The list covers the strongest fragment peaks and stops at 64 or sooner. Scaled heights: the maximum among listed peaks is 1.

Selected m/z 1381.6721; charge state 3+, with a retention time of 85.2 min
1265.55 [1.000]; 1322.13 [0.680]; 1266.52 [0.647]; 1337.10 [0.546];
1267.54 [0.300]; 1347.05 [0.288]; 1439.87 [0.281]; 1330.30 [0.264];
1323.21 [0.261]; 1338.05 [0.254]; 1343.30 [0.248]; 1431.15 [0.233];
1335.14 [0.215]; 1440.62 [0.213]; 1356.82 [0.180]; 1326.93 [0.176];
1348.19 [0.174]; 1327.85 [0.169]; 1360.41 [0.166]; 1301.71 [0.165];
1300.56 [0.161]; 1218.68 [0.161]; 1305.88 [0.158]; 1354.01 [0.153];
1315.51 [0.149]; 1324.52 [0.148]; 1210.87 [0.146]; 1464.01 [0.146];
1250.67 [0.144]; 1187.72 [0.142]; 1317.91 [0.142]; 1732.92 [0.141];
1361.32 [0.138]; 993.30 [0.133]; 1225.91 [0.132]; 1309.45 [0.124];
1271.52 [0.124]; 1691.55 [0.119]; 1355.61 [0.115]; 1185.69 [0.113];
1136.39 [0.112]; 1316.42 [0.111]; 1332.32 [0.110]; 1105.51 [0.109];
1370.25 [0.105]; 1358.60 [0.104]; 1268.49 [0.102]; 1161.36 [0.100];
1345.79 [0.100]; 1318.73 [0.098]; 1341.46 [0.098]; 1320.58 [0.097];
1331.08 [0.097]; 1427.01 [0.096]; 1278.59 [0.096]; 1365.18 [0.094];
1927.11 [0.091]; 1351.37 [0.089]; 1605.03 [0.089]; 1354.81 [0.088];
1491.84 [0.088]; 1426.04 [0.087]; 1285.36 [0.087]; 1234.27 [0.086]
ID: (cam)-AYSGSQIDILIDQGKDDEFLSNGQLLPDNFIAAC(cam)TEK [outside chance, 35%]
Neutral mass: 4141.994 Da
Explained peaks:
b10: 1105.51
b11: 1218.68
b22 2+: 1234.27
y11: 1265.55
y11 isotope: 1266.52
b24 2+: 1326.93
b26 2+: 1439.87
y13: 1491.84
b31 2+: 1732.92

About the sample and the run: Enzyme used for proteolysis: trypsin. Tandem mass spectra were obtained by CID. Fragment m/z values are accurate only to about 0.5.